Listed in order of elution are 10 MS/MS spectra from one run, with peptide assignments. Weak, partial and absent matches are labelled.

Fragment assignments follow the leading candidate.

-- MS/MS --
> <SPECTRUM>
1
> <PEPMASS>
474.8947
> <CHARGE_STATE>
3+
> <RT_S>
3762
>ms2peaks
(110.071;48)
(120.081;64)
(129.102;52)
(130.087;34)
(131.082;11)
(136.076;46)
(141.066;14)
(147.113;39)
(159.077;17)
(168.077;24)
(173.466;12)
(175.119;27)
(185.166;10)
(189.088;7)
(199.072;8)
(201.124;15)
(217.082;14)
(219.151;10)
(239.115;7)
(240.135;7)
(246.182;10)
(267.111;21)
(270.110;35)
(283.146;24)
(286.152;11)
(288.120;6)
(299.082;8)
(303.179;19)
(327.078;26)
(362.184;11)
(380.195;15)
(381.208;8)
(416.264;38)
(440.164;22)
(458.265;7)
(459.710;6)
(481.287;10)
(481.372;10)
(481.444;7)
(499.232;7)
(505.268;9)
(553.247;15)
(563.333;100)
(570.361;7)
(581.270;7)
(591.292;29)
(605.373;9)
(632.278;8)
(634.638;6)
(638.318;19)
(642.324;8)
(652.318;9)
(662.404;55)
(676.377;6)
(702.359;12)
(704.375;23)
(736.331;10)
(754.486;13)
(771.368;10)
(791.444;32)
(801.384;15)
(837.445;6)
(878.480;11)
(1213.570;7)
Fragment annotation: 147.113 -> y1 +K | 505.268 -> y4 +ETQ | 642.324 -> y5 +H | 771.368 -> y6 +E | 327.078 -> b2 +(fo)-C(cm)H | 440.164 -> b3 +L | 553.247 -> b4 +L | 652.318 -> b5 +V | 459.710 -> b7^2 +EH | 129.102 -> y1-H2O | 130.087 -> y1-NH3 | 299.082 -> a2 | 110.071 -> H immonium
Match: (fo)-C(cm)HLLVEHETQK (0.80)

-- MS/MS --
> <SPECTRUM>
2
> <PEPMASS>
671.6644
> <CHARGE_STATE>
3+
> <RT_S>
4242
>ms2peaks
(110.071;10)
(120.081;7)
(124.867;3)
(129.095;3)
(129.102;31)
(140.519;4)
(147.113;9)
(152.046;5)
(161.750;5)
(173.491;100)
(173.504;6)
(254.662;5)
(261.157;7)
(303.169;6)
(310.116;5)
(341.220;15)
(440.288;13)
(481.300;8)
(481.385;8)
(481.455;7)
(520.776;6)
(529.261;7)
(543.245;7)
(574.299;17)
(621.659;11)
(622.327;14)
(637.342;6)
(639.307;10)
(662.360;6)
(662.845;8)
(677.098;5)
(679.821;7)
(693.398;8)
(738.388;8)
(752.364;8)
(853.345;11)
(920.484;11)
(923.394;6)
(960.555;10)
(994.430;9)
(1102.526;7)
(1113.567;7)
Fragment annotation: 574.299 -> y5 | 738.388 -> y14^2 | 310.116 -> b3 +GS(fo)H | 923.394 -> b9 | 994.430 -> b10 +A | 110.071 -> H immonium | 120.081 -> F immonium
Match: GS(fo)HLDQGEAAVAFKPTSNR (0.20); or (fo)-GSHLDQGEAAVAFKPTSNR (0.15)

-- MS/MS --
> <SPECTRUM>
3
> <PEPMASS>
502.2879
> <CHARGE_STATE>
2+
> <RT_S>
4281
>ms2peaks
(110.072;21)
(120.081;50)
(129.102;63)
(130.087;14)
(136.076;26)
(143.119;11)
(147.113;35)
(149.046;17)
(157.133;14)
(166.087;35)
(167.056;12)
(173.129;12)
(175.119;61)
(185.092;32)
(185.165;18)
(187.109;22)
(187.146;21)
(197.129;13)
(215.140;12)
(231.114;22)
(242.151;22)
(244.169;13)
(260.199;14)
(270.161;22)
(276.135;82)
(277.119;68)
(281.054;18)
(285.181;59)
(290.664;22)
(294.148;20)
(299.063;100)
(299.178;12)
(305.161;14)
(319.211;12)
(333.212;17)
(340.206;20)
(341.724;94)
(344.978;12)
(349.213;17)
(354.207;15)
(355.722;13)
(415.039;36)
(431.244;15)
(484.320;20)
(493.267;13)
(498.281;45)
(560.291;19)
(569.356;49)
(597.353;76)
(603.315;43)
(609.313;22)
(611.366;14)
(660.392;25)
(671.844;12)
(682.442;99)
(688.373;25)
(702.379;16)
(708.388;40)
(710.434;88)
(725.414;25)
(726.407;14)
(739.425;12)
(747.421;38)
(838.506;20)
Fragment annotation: 166.087 -> y1 +F | 294.148 -> y2 +Q | 498.281 -> b4 | 597.353 -> b5 +V | 299.178 -> b5^2 | 710.434 -> b6 +I | 355.722 -> b6^2 | 838.506 -> b7 +Q | 276.135 -> y2-H2O | 277.119 -> y2-NH3 | 290.664 -> b5-NH3^2 | 569.356 -> a5 | 682.442 -> a6 | 120.081 -> F immonium
Match: (fo)-RKGQVIQF (0.70); or RK(fo)GQVIQF (0.05)

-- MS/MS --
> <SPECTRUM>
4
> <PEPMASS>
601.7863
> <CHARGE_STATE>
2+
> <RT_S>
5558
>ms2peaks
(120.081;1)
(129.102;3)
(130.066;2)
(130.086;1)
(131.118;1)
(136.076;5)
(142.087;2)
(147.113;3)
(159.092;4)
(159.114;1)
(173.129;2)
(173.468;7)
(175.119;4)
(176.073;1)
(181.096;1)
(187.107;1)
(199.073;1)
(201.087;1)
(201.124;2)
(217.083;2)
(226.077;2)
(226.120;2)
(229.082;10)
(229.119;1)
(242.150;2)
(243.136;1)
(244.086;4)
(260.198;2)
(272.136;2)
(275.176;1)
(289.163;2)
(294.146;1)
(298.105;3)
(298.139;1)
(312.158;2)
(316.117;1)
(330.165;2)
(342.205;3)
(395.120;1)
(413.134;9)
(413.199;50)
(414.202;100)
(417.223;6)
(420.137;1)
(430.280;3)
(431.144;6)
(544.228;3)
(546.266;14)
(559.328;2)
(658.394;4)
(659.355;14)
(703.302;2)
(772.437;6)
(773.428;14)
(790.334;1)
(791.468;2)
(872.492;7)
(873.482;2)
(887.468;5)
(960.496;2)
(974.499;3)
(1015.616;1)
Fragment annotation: 175.119 -> y1 +R | 289.163 -> y2 +N | 417.223 -> y3 +Q | 546.266 -> y4 +E | 659.355 -> y5 +L | 772.437 -> y6 +L | 887.468 -> y7 +D | 974.499 -> y8 +S | 229.082 -> b2 +(fo)-EA | 316.117 -> b3 +S | 431.144 -> b4 +D | 544.228 -> b5 +L | 272.136 -> y2-NH3 | 298.105 -> b3-H2O | 413.134 -> b4-H2O | 201.087 -> a2 | 342.205 -> internal-DLL
Match: (fo)-EASDLLEQNR (0.85)

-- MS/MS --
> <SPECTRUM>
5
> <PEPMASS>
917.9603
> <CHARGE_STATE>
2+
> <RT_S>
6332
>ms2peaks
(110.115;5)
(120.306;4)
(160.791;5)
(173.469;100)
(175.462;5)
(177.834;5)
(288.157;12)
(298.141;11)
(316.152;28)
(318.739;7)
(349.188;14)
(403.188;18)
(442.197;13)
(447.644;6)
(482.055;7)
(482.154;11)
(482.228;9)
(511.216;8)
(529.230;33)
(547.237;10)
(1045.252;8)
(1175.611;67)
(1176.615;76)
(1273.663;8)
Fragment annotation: 349.188 -> y3 +SSR | 1175.611 -> y12 | 316.152 -> b3 +(fo)-SSI | 403.188 -> b4 +S | 547.237 -> b6 +GS | 298.141 -> b3-H2O | 442.197 -> b5-H2O | 529.230 -> b6-H2O | 288.157 -> a3 | 1176.615 -> y12+i
Match: (fo)-SSISGSLPSSGSLQAVSSR (0.35)

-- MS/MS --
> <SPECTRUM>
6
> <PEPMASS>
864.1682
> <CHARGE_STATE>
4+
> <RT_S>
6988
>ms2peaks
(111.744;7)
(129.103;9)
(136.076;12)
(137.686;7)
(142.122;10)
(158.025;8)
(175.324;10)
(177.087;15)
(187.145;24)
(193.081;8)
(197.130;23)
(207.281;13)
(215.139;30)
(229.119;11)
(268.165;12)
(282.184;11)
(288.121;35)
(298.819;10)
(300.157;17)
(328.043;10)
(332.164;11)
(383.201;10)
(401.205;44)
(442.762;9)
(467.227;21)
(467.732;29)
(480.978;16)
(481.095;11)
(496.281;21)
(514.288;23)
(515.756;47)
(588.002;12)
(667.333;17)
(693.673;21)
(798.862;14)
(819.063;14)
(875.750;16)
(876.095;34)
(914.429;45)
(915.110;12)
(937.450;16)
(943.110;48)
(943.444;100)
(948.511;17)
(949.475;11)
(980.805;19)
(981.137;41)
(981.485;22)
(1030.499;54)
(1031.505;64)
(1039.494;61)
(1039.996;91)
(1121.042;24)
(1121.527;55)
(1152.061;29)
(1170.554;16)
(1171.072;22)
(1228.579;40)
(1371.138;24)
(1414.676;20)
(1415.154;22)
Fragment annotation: 798.862 -> y13^2 | 1039.996 -> y17^2 | 693.673 -> y17^3 | 1121.527 -> y18^2 +Y | 1171.072 -> y19^2 +V | 1228.579 -> y20^2 +D | 876.095 -> y22^3 +GI | 943.110 -> y24^3 +SN | 980.805 -> y25^3 +L | 215.139 -> b2 +IT | 401.205 -> b4 +AD | 514.288 -> b5 +L | 129.103 -> y1-H2O | 197.130 -> b2-H2O | 268.165 -> b3-H2O | 383.201 -> b4-H2O | 496.281 -> b5-H2O | 187.145 -> a2 | 288.121 -> internal-TAD | 300.157 -> internal-ADL | 136.076 -> Y immonium | 943.444 -> y24^3+i | 981.137 -> y25^3+i
Match: ITADLLSNGIDVYPQKEFDEDSEDRLVN(deam)EK (0.50); or ITADLLSN(deam)GIDVYPQKEFDEDSEDRLVNEK (0.15)

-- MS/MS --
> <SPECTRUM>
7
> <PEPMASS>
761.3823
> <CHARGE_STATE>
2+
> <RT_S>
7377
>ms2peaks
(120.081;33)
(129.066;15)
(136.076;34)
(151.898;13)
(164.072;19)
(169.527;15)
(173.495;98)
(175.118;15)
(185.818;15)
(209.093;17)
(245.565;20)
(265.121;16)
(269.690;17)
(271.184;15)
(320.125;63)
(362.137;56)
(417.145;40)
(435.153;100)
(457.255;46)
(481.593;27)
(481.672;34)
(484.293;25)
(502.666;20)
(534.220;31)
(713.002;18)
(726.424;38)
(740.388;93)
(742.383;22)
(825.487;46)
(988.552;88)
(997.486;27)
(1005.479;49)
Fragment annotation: 484.293 -> y4 | 726.424 -> y6 +EL | 825.487 -> y7 +V | 988.552 -> y8 +Y | 320.125 -> b2 +(fo)-YQ | 435.153 -> b3 +D | 534.220 -> b4 +V | 417.145 -> b3-H2O | 164.072 -> a1 | 136.076 -> Y immonium
Match: (fo)-YQDVYVELSHIK (0.85)

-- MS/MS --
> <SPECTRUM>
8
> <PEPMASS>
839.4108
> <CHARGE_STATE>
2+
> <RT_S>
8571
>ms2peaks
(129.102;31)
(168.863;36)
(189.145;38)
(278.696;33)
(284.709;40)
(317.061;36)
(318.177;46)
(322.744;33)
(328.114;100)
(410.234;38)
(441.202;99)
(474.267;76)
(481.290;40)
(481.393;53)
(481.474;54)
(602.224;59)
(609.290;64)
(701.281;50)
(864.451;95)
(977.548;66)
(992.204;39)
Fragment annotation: 318.177 -> y3 +GNK | 474.267 -> y5 +GV | 864.451 -> y8 +YVQ | 977.548 -> y9 +L | 328.114 -> b3 +(fo)-SDP | 441.202 -> b4 +I | 602.224 -> b5 +C(cm) | 701.281 -> b6 +V | 129.102 -> y1-H2O
Match: (fo)-SDPIC(cm)VLYVQGVGNK (0.90)

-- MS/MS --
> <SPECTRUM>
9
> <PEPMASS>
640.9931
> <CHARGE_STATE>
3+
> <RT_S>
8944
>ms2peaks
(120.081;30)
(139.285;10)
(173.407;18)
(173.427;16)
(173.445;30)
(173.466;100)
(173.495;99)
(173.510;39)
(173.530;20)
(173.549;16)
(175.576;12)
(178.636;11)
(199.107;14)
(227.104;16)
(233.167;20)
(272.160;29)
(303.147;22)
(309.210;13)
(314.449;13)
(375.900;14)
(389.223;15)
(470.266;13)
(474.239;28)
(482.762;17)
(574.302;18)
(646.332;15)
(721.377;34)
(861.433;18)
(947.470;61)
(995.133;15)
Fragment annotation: 303.147 -> y2 +HF | 574.302 -> y5 +GIT | 721.377 -> y6 +F | 947.470 -> y8 +PE | 474.239 -> y8^2 | 389.223 -> b3 +FIQ | 861.433 -> b7 | 233.167 -> a2 | 272.160 -> internal-GIT | 120.081 -> F immonium
Match: FIQAWQSLPEFGITHF (0.90)

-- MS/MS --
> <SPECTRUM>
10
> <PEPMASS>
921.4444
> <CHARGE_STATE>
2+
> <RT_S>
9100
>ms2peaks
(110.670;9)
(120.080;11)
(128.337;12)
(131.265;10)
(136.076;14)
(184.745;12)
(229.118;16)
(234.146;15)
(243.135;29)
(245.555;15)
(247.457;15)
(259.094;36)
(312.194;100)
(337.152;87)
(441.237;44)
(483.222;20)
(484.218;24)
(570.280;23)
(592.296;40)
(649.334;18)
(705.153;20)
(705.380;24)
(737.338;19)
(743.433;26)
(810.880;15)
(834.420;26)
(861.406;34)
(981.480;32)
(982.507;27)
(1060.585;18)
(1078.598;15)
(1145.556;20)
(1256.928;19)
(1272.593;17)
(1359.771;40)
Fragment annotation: 234.146 -> y2 +SK | 592.296 -> y5 +TQE | 705.380 -> y6 +L | 834.420 -> y7 +E | 981.480 -> y8 +F | 312.194 -> b3 +(fo)-GLL | 441.237 -> b4 +E | 570.280 -> b5 +E | 861.406 -> b7 +QY | 243.135 -> internal-LE | 259.094 -> internal-EE | 120.080 -> F immonium | 136.076 -> Y immonium
Match: (fo)-GLLEEQYFELTQESK (0.90)

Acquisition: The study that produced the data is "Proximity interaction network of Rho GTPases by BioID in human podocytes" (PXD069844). The analysed material came from Homo sapiens. Sample details: material: immortalized podocytes, streptavidin pulldown; treatment: BioID bait Rac1; genotype: wild type. Enzyme: trypsin. Data acquired on Orbitrap Fusion.